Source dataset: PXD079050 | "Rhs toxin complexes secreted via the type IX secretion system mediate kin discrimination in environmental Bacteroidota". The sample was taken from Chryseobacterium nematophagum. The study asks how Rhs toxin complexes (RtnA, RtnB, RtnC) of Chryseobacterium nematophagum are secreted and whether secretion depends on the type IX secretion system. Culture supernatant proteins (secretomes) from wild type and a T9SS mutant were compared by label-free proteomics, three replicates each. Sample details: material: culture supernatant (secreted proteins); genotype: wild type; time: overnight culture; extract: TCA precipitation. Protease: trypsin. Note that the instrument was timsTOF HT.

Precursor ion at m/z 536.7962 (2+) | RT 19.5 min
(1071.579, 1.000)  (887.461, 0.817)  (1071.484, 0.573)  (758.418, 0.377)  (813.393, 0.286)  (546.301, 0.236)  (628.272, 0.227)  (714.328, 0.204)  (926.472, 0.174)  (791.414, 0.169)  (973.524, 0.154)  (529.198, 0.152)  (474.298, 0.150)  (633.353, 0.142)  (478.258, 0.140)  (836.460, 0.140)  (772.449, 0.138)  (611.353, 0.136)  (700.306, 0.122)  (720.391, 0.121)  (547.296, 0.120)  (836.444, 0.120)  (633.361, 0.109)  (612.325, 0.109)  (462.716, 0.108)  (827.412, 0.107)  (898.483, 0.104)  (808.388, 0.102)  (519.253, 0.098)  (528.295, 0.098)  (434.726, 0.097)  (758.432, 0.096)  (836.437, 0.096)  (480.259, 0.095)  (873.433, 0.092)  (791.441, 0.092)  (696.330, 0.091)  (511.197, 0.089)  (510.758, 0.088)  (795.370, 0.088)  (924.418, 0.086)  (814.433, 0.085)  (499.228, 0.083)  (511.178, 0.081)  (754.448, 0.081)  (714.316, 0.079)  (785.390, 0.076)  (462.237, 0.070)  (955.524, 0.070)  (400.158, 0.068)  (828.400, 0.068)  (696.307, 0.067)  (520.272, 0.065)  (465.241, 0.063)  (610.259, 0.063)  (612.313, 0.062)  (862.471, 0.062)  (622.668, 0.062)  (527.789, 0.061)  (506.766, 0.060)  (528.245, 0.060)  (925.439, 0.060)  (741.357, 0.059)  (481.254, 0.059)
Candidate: GKEFHDVIK
Confidence in the match: very strong, 99%
Modified residues: none | Precursor error: +6.1 ppm | Share of listed intensity explained: 28% | Bond coverage: 7 of 8 | From protein: Aspartate ammonia-lyase (aspA, A0A3M7L7V0) | Species: Chryseobacterium nematophagum
Interpreted peaks: 887.461 (y7+), 758.418 (y6+), 813.393 (b7+), 926.472 (b8+), 474.298 (y4+), 611.353 (y5+), 898.483 (a8+), 795.370 (b7-H2O+), 499.228 (int(FHDV)), 714.316 (b6+), 785.390 (a7+), 462.237 (b4+), 696.307 (b6-H2O+), 527.789 (p-H2O++)